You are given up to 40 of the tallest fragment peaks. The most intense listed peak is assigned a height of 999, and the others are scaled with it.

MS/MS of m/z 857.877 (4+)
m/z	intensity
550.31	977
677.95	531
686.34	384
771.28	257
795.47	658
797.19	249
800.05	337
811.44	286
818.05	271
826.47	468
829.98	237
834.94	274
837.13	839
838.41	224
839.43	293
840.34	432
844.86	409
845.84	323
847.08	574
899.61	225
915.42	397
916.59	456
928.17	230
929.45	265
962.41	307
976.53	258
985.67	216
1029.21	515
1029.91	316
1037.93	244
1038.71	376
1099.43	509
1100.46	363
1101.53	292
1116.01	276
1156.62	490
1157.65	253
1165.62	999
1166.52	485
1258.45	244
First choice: KVEVAPEEEDNNPFAEDADETPSPSQEDSPR
P(correct): 60%
Neutral mass: 3427.479 Da
Marked peaks: y10(2+) = 550.31 | b12(2+) = 677.95 | b14(2+) = 800.05 | y8 = 915.42 | y19(2+) = 1037.93 | y10 = 1099.43 | y10 iso1 = 1100.46 | b21(2+) = 1165.62

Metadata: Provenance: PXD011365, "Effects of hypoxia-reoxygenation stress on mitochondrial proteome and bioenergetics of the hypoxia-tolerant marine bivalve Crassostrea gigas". This one is from Magallana gigas. The sample: material: gill mitochondria; extract: phosphoprotein-enriched mitochondrial proteins. Protein cleavage by trypsin. Fragments were measured at unit resolution, so match them within 0.5 m/z.